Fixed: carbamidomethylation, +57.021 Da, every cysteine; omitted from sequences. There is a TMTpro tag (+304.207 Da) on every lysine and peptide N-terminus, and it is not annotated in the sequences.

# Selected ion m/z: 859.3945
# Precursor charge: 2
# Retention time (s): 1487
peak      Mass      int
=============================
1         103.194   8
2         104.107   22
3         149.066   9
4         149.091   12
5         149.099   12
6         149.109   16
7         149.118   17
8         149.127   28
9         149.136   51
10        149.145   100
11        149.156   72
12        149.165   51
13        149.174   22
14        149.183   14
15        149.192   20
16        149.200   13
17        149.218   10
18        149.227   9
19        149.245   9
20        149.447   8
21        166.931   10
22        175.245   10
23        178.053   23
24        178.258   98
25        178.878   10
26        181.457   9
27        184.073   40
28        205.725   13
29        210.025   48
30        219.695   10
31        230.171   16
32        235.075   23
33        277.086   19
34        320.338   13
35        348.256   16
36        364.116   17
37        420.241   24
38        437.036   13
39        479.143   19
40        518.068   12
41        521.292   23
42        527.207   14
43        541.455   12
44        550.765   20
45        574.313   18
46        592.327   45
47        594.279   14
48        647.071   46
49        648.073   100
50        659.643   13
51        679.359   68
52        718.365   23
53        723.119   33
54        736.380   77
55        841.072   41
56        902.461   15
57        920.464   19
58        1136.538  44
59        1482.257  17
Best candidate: DTASGPSTDSM(+15.99)ELS
Posterior probability: 99%
PTMs: oxidation on M11
Elemental formula: C62[13C]7H113N15[15N]2O31S
Calculated mass: 1716.7685 Da
Matched intensity: 25%
Cleavages seen: 7 of 13
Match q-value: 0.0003
From protein: Cullin-associated NEDD8-dissociated protein 2 (Cand2, Q6ZQ73)
Location: 1222-1235
Organism: Mus musculus
Measured neutral mass: 1716.774 Da
Residues whose order the peaks leave open: P6-S7, T8-D9, S10-S14
Assigned peaks: 364.116: int. SM(+15.99)E; 420.241: b1+; 479.143: int. DSM(+15.99)E; 521.292: b2+; 574.313: b3-H2O+; 592.327: b3+; 679.359: b4+; 718.365: b5-H2O+; 736.380: b5+; 902.461: b7-H2O+; 920.464: b7+; 1136.538: b9+

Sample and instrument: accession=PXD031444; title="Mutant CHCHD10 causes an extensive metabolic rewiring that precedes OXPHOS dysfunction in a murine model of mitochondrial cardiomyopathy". The sample originates from Mus musculus. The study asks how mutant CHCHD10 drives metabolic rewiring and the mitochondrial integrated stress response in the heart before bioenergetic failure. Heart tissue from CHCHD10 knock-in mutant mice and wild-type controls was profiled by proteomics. The protease used was trypsin. Acquisition details: instrument Orbitrap Fusion Lumos, fragmentation HCD.